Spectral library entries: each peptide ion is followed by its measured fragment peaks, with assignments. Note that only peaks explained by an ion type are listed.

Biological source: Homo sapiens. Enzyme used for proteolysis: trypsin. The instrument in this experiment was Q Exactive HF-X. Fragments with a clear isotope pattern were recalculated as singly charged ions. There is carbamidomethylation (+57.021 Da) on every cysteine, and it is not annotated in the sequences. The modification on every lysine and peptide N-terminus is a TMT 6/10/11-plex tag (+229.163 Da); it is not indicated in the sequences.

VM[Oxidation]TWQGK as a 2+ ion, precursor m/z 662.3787
- (230.171 1000) [tag ion]
- (301.245 452) [a1]
- (329.240 254) [b1]
- (376.277 611) [y1]
- (412.277 108) [b2-CH4SO]
- (559.314 101) [b3-H2O]
- (561.358 103) [y3]
- (1323.754 362) [precursor]
Assignment confidence: probable, 95%

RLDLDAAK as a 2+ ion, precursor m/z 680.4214
- (112.087 57) [imm. R-NH3]
- (230.171 425) [tag ion]
- (376.277 121) [y1]
- (386.273 64) [b1]
- (518.351 161) [y3]
- (597.357 39) [b3-NH3]
- (614.385 124) [b3]
- (746.464 70) [y5]
- (825.469 56) [b5-NH3]
- (842.497 174) [b5]
- (974.575 46) [y7]
- (1359.841 1000) [precursor]
Assignment confidence: probable, 95%